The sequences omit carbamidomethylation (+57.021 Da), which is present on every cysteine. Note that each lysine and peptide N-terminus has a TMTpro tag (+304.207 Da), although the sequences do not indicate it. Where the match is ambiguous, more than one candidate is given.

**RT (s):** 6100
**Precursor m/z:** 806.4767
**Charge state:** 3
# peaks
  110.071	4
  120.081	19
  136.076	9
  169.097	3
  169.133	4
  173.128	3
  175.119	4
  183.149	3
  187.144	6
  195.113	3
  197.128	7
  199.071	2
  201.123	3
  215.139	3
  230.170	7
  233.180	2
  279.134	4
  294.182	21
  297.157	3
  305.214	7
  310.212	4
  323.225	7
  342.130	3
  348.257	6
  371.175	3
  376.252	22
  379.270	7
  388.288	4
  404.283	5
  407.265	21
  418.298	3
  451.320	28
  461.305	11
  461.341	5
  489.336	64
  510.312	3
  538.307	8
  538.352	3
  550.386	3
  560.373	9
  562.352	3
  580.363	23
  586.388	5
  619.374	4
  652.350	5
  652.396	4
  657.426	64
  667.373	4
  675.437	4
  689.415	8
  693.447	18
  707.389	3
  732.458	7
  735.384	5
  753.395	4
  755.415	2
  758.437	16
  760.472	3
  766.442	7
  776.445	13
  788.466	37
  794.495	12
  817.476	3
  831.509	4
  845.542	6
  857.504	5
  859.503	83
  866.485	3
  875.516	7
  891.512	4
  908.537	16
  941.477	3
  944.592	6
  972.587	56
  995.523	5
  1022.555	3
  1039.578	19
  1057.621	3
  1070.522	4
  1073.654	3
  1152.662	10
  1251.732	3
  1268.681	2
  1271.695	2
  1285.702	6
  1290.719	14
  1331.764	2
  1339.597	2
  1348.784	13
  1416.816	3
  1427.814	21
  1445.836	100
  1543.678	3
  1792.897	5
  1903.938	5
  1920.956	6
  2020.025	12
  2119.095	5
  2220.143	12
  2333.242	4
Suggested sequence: AIPAMAIPPVIMNTLEK
Certainty: 0.99
Competing matches: nothing close
PTMs: only the fixed ones
Molecular formula: C98[13C]14H191N21[15N]4O28S2
Error: -0.0 ppm
Matched intensity: 69%
Bond coverage: 16 of 16
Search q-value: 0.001
Measured neutral mass: 2416.408 Da
Specificity: one end was not made by the enzyme
Residues the ladder does not order: none
Annotation: {"y(10)": 1445.836, "b(6)": 859.503, "b(4)": 657.426, "b(2)": 489.336, "b(7)": 972.587, "b(5)": 788.466, "y(1)": 451.320, "y(2)": 580.363, "b(1)": 376.252, "internal PPV": 294.182, "y(10)-H2O": 1427.814, "internal IPPV": 407.265, "y(6)": 1039.578, "y(3)": 693.447, "y(5)": 908.537, "y(9)": 1348.784, "y(4)": 794.495, "y(7)": 1152.662, "internal PPVIM": 538.307, "whole tag": 305.214, "internal PV": 197.128, "a(1)": 348.257, "a(7)": 944.592, "internal TL-CO": 187.144, "b(3)": 586.388, "internal PPVIMN": 652.350, "a(2)": 461.341, "internal PV-CO": 169.133, "a(6)": 831.509, "y(3)-H2O": 675.437, "internal PVI": 310.212, "y(5)-NH3": 891.512, "a(5)": 760.472, "internal PAMA": 371.175, "y(6)-NH3": 1022.555, "internal TL": 215.139, "internal PP": 195.113, "y(8)": 1251.732, "internal PA": 169.097, "y(2)-H2O": 562.352, "y(9)-NH3": 1331.764}

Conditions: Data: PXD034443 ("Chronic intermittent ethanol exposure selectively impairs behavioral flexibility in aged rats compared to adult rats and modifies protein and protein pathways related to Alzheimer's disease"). This one is from Rattus norvegicus. Proteins were proteolysed with trypsin. Recorded on Q Exactive HF.